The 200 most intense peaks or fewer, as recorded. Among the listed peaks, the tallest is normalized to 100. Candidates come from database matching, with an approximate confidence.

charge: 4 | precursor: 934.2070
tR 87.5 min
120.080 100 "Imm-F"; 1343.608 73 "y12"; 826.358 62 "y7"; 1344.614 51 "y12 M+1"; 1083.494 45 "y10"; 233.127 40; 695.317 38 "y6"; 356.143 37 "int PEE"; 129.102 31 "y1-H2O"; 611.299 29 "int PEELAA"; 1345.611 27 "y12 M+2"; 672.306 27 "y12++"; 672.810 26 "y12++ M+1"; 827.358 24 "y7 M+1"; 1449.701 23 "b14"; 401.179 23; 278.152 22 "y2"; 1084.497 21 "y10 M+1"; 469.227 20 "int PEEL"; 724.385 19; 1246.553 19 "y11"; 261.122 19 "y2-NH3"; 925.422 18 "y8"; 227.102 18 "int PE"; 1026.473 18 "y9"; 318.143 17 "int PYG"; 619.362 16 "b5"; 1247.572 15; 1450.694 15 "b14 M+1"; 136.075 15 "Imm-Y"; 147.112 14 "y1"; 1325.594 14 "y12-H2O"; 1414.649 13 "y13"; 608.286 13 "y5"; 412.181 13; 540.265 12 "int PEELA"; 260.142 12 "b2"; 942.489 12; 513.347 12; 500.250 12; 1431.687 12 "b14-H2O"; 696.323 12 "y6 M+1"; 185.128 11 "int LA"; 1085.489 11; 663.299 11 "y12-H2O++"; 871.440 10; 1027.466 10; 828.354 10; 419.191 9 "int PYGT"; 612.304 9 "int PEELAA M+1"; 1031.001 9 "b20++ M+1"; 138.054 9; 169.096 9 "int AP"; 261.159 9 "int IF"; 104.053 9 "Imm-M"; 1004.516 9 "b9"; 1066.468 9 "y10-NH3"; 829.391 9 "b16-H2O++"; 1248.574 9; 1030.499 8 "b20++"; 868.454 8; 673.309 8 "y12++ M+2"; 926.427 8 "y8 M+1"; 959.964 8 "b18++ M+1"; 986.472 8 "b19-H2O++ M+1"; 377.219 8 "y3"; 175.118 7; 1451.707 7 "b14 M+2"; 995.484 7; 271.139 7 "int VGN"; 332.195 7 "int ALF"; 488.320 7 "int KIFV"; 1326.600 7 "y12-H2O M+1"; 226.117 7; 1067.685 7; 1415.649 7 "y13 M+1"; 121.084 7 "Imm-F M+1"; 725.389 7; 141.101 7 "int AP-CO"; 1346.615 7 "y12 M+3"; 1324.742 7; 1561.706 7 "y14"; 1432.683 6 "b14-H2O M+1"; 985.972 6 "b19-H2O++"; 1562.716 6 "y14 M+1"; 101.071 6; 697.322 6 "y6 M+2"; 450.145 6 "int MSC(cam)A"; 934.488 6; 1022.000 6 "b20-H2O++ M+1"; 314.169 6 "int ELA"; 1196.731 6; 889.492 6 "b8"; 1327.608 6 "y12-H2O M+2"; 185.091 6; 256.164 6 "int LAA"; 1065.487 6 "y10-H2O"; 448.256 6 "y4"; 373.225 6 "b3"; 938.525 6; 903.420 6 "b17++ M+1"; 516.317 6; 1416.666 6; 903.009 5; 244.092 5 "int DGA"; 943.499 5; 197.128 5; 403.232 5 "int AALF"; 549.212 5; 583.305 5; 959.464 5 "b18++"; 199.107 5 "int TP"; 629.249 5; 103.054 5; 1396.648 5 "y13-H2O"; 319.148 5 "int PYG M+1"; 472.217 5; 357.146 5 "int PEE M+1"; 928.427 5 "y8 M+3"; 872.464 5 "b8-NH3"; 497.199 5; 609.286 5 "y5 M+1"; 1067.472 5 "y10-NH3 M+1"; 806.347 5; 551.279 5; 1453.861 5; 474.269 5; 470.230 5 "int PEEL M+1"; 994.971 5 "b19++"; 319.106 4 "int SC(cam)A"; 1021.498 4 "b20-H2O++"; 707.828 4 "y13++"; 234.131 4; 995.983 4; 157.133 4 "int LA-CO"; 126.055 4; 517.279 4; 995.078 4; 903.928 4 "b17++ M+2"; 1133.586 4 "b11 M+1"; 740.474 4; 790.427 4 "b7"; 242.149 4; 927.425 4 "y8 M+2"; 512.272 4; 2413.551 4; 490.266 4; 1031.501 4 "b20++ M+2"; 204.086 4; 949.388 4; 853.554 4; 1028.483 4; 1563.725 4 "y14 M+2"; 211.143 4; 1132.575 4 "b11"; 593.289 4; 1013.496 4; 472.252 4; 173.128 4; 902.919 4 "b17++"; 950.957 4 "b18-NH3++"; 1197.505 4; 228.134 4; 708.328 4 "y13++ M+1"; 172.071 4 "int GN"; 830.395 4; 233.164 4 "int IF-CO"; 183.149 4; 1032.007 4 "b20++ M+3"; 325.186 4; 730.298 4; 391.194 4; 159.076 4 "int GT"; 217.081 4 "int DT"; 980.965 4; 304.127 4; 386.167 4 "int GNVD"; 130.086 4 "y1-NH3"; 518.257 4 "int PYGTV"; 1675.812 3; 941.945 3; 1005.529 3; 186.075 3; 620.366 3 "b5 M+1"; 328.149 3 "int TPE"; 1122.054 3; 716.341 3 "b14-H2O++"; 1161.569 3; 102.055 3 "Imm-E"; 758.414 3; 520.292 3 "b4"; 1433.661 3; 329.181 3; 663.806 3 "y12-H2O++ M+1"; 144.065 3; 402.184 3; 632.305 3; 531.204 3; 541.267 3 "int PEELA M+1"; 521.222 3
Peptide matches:
#1 MKIFVGNVDGADTTPEELAALFAPYGTVMSC(cam)AVMK - near certain
Mods: carbamidomethylation on C31
Formula: C165H261N39O51S4
Calculated mass: 3732.7911 Da
Matched intensity: 73%
Source protein: RNA-binding protein 14 (RBM14, Q96PK6)
Position in protein: 1-35
Organism: Homo sapiens
Neutral mass: 3732.799 Da
Order not shown by the fragments: M1-K2, G6-N7, G10-A11, D12-T14, P15-E17

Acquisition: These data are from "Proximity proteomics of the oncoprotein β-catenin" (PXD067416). The sample originates from Homo sapiens. Sample conditions: strain: HEK293T; material: cells, streptavidin pull-down of biotinylated proteins; treatment: biotin; dose: 500 µM biotin; time: 0.5 h biotin labelling; medium: DMEM with 10% fetal bovine serum. Digestion protease: trypsin. The peptide ions were fragmented by HCD; the mass spectrometer was LTQ Orbitrap Velos.